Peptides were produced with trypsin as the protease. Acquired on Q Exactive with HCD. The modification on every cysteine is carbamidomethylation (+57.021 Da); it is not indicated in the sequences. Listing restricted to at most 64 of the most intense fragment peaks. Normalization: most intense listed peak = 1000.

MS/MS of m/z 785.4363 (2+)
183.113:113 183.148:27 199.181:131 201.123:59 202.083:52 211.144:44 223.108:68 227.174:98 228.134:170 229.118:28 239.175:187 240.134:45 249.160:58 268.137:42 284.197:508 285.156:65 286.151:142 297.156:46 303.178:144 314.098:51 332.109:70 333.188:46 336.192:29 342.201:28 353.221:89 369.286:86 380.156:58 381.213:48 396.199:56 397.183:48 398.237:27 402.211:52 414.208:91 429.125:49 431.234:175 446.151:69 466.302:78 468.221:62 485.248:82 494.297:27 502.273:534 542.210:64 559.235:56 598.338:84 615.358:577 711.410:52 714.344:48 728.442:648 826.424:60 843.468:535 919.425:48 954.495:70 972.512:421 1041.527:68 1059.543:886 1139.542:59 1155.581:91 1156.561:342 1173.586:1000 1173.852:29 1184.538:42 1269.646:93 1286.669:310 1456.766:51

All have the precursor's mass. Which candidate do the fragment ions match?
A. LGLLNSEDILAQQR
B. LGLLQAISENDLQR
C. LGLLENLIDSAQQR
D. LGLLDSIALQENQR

Answer A: LGLLNSEDILAQQR. Matching the b and y ions to the spectrum gives 12 for A, 5 for B, 7 for C and 5 for D.

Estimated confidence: 0.99
Peak identities:
199.181,internal LL-CO
201.123,internal DI-CO
202.083,internal NS
227.174,internal LL
228.134,internal LN
229.118,internal DI
284.197,b3
286.151,y2-NH3
303.178,y2
314.098,internal SED-H2O
332.109,internal SED
342.201,internal DIL
398.237,internal GLLN
414.208,y3-NH3
431.234,y3
446.151,internal NSED
485.248,y4-NH3
494.297,b5-NH3
502.273,y4
615.358,y5
711.410,y6-NH3
728.442,y6
843.468,y7
954.495,y8-H2O
972.512,y8
1041.527,y9-H2O
1059.543,y9
1155.581,y10-H2O
1156.561,y10-NH3
1173.586,y10
1269.646,y11-NH3
1286.669,y11
1456.766,y13